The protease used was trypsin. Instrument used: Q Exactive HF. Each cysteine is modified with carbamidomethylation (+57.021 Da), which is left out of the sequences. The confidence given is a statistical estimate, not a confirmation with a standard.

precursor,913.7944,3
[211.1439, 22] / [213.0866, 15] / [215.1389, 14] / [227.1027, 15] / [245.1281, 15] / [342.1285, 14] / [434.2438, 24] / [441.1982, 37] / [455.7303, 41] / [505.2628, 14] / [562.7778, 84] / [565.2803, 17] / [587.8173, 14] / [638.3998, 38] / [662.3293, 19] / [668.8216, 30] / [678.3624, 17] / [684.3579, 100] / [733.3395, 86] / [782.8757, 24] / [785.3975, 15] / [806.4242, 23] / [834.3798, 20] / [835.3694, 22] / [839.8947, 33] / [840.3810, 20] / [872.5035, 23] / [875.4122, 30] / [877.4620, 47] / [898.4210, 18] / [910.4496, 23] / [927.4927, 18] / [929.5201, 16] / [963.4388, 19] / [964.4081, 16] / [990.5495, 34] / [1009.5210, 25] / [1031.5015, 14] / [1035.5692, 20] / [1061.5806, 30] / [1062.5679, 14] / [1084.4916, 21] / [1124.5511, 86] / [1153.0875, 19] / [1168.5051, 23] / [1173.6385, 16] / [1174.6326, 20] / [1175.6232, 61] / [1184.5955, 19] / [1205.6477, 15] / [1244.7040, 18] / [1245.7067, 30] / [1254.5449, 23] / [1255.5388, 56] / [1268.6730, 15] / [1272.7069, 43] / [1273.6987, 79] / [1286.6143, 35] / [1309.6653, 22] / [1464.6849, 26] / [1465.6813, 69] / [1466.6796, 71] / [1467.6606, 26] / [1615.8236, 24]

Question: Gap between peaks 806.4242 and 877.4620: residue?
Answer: Difference 71.0378, in line with alanine (A) (residue mass 71.0371).

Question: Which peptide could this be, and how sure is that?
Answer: GGIRYHPEVDPDEVNALAQLMTWK
Confidence: almost certain, 99%

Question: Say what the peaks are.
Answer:
ion	m/z
int. DP	213.09
int. PE	227.10
int. PDE	342.13
y3	434.24
int. PEVD	441.20
b8++	455.73
b9++	505.26
b10++	562.78
y4	565.28
b12++	668.82
y5	678.36
b6	684.36
b13++	733.34
b14++	782.88
y6	806.42
b15++	839.89
b16++	875.41
y7	877.46
b8	910.45
y8	990.55
b9	1009.52
b19++	1031.50
y9	1061.58
b10	1124.55
y10	1175.62
b13	1465.68
b13 isotope	1466.68
y14	1615.82